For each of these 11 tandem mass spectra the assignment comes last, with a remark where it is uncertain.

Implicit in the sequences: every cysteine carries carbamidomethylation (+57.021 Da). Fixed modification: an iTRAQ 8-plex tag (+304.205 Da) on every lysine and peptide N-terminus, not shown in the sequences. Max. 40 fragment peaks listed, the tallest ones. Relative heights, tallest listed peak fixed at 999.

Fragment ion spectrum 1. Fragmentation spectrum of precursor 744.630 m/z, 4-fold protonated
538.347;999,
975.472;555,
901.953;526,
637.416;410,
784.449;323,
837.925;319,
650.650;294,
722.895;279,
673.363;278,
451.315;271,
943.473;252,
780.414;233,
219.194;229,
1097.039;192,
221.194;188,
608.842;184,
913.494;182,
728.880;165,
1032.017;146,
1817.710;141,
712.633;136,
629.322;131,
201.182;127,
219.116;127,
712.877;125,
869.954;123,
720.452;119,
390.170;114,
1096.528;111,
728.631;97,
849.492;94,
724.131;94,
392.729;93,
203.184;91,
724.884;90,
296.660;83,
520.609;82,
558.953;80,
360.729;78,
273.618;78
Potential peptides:
- GTM(ox)SSKEVDDQM(ox)LQ(deam)M(ox)VSK: 70%
- GTM(ox)SSKEVDDQM(ox)LQM(ox)VSK with an M+1 precursor: 15%
Explained peaks, taking the likeliest candidate:
y4-CH4SO++ 360.729
M(ox)LQ(deam) internal 390.170
y4++ 392.729
y1 451.315
y2 538.347
b6++ 608.842
y3 637.416
b7++ 673.363
y4-CH4SO 720.452
b8++ 722.895
parent-CH4SO++++ 728.631
parent-CH4SO++++ isotope 728.880
b9++ 780.414
y4 784.449
b10++ 837.925
y5-CH4SO 849.492
b11++ 901.953
y5 913.494
b12++ 975.472
b13++ 1032.017
b14++ 1096.528
b14++ isotope 1097.039

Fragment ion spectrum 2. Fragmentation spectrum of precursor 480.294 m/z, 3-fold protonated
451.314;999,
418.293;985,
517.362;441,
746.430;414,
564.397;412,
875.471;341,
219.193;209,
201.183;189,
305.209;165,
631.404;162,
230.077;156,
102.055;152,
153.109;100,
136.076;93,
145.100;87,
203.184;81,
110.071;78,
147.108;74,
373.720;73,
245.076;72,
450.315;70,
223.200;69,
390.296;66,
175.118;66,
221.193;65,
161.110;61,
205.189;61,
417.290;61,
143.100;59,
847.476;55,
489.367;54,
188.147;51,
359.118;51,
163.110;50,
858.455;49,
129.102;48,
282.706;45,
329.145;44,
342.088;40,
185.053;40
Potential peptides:
- LVNDELK: 99%
Explained peaks:
immonium E 102.055
ND internal 230.077
DE internal 245.076
y2++ 282.706
tag ion 305.209
VND internal 329.145
NDE internal 359.118
a1 390.296
b1 418.293
y1 451.314
a2 489.367
b2 517.362
y2 564.397
b3 631.404
b4 746.430
a5 847.476
b5 875.471

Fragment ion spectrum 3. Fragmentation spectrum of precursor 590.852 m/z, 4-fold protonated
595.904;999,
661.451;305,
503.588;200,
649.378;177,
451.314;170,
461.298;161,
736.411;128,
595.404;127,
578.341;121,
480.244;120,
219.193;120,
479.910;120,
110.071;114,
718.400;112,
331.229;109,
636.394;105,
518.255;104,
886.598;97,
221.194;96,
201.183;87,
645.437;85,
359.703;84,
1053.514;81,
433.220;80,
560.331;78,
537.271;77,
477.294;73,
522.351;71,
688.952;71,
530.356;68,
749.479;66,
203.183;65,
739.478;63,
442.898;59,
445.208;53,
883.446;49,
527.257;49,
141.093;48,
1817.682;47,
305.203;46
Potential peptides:
- TATASM(ox)TSVPKPLK: 99%
Explained peaks:
y3++ 331.229
y1 451.314
b2 477.294
PK internal 530.356
b3-H2O 560.331
b3 578.341
y5++ 595.904
y6++ 645.437
b4 649.378
y3 661.451
y7++ 688.952
b5-H2O 718.400
b5 736.411
y8++ 739.478
b6 883.446
b8-H2O 1053.514

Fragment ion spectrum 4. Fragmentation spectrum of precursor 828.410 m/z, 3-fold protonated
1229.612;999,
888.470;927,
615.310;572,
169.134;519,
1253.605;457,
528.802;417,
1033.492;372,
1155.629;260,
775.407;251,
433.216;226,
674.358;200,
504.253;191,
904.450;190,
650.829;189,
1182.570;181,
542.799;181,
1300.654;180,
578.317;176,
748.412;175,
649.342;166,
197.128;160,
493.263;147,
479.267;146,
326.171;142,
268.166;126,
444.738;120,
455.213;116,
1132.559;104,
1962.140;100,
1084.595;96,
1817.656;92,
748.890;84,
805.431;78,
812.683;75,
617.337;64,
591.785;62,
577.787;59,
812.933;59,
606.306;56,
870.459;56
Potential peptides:
- TAGDVGT(ph)PVAPVEETGLAGSGGR with an M+1 precursor: 99%
Explained peaks:
PV-CO internal 169.134
PV internal 197.128
PVA internal 268.166
PVE internal 326.171
y5 433.216
PVEE internal 455.213
y6 504.253
y13-H2O++ 606.306
y13++ 615.310
y7 617.337
b4 649.342
y14++ 650.829
y8 674.358
b5 748.412
y16++ 748.890
y9 775.407
b6 805.431
b7-H3PO4 888.470
y10 904.450
y11 1033.492
b9-H3PO4 1084.595
y12 1132.559
b10-H3PO4 1155.629
b9 1182.570
y13 1229.612
b10 1253.605
y14 1300.654

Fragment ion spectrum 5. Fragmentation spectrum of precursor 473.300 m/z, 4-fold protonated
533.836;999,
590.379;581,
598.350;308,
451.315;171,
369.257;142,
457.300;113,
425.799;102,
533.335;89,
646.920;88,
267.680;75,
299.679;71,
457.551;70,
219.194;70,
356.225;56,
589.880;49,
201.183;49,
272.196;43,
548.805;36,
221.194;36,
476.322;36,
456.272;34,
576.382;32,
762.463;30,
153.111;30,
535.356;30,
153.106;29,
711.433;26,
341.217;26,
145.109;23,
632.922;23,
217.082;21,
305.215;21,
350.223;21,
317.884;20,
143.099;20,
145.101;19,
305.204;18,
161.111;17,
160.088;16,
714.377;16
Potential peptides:
- KITDLIM(ox)K: 99%
Explained peaks:
TD internal 217.082
y2-CH4SO++ 267.680
y2++ 299.679
tag ion 305.215
b1++ 369.257
b2++ 425.799
y1 451.315
parent-CH4SO++++ 457.300
parent-CH4SO++++ isotope 457.551
b3++ 476.322
b4++ 533.836
b5++ 590.379
y2 598.350
b6++ 646.920
y3 711.433

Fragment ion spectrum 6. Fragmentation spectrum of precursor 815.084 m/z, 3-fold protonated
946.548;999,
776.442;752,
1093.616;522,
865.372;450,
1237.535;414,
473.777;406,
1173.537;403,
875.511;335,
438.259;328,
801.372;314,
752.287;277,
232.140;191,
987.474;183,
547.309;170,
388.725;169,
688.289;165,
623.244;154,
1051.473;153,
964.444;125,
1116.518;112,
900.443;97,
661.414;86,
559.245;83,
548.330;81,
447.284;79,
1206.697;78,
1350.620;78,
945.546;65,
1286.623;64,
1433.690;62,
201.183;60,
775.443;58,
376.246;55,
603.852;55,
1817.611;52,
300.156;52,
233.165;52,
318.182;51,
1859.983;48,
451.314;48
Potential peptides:
- AATLDVAFLGESVIEEM(ox)DGR: 99%
Explained peaks:
y2 232.140
LGE internal 300.156
VAF internal 318.182
b1 376.246
b2 447.284
b3 548.330
y5-CH4SO 559.245
y5 623.244
b4 661.414
y6-CH4SO 688.289
y6 752.287
b5 776.442
y7-CH4SO 801.372
y7 865.372
b6 875.511
y8-CH4SO 900.443
b7 946.548
y8 964.444
y9-CH4SO 987.474
y9 1051.473
b8 1093.616
y10-CH4SO 1116.518
y11-CH4SO 1173.537
b9 1206.697
y11 1237.535
y12-CH4SO 1286.623
y12 1350.620
y13-CH4SO 1433.690

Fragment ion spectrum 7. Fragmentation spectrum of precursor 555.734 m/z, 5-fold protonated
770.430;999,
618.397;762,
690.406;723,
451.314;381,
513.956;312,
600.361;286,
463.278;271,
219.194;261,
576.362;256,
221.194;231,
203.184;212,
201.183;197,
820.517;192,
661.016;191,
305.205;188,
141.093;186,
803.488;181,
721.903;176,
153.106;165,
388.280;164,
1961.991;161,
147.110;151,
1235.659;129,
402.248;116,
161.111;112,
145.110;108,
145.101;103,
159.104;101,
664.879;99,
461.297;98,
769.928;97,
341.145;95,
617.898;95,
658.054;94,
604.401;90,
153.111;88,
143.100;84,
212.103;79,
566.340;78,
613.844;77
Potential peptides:
- TGLNLKPNQ(deam)SGGKDK: 65%
- TGLNLKPN(deam)QSGGKDK: 25%
Explained peaks, taking the likeliest candidate:
PN internal 212.103
PNQ(deam) internal 341.145
y1 451.314
b2 463.278
y9+++ 513.956
y2 566.340
b3 576.362
y6++ 600.361
b6++ 618.397
y10+++ 658.054
y7++ 664.879
b4 690.406
y8++ 721.903
y9++ 770.430
b5 803.488

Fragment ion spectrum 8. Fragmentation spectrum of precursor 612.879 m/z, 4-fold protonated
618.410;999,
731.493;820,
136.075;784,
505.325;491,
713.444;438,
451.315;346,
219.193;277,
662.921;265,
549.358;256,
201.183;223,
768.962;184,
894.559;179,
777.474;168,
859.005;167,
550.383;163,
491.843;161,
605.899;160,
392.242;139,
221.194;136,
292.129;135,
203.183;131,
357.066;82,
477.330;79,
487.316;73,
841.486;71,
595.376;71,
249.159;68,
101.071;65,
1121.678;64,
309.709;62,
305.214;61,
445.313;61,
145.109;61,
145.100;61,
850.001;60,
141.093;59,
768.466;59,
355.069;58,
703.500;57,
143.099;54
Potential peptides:
- SILLYQTNLDKVK with an M+1 precursor: 99%
Explained peaks:
immonium Q 101.071
immonium Y 136.075
YQ internal 292.129
tag ion 305.214
b1 392.242
y1 451.315
a2 477.330
b2-H2O 487.316
y3++ 491.843
b2 505.325
y4++ 549.358
y2 550.383
y5++ 605.899
b3 618.410
y6++ 662.921
a4 703.500
y7++ 713.444
b4 731.493
y8-H2O++ 768.466
y8-NH3++ 768.962
y8++ 777.474
y9-H2O++ 850.001
y9++ 859.005
b5 894.559

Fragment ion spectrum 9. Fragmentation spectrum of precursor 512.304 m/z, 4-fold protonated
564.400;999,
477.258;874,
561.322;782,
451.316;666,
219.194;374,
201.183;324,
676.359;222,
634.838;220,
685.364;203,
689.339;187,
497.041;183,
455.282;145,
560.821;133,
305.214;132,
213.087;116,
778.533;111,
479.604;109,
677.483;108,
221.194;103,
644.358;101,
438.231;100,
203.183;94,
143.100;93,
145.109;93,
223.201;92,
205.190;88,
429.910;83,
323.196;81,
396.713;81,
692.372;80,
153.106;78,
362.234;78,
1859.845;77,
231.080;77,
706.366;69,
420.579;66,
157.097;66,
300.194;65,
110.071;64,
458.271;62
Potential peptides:
- GDPDKM(ox)TIIK: 99%
Explained peaks:
DP internal 213.087
tag ion 305.214
b1 362.234
y1 451.316
b2 477.258
b5++ 561.322
y2 564.400
b6++ 634.838
b7-H2O++ 676.359
y3 677.483
b7++ 685.364
b4 689.339
y4 778.533

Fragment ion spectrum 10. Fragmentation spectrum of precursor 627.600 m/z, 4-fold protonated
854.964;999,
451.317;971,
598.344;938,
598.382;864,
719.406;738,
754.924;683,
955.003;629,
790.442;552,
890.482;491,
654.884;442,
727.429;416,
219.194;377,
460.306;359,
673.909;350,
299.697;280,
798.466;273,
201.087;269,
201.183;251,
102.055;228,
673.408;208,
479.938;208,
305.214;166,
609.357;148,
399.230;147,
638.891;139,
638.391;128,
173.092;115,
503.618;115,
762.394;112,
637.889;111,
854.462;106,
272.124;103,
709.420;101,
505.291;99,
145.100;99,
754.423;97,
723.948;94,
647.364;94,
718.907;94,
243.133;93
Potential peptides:
- AEEEKLEAAEAEFK with an M+1 precursor: 99%
Explained peaks:
immonium E 102.055
EA-CO internal 173.092
EA internal 201.087
LE internal 243.133
EAA internal 272.124
y2++ 299.697
tag ion 305.214
y1 451.317
b2 505.291
b5++ 598.344
y2 598.382
b6++ 654.884
y3-H2O 709.420
b7++ 719.406
y3 727.429
b8++ 754.924
b9++ 790.442
y4 798.466
b10++ 854.964
b11++ 890.482
b12++ 955.003

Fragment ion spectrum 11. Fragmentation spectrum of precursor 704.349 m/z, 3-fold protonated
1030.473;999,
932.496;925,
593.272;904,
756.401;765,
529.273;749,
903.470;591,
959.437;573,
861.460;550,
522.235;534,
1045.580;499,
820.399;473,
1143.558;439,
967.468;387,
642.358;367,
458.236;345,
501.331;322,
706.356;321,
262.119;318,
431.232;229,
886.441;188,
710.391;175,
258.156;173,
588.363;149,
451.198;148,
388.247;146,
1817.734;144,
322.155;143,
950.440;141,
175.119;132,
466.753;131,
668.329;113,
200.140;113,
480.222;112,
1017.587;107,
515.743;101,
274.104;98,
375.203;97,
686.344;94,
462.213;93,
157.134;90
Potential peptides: no peptide assigned

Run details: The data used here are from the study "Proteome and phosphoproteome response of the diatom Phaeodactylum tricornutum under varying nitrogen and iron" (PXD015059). The sample material stems from Phaeodactylum tricornutum. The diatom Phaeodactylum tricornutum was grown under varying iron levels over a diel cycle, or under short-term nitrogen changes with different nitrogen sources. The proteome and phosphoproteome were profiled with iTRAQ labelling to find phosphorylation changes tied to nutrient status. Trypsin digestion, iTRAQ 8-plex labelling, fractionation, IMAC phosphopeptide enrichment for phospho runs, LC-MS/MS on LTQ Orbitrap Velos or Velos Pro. MS instrument: LTQ Orbitrap Velos.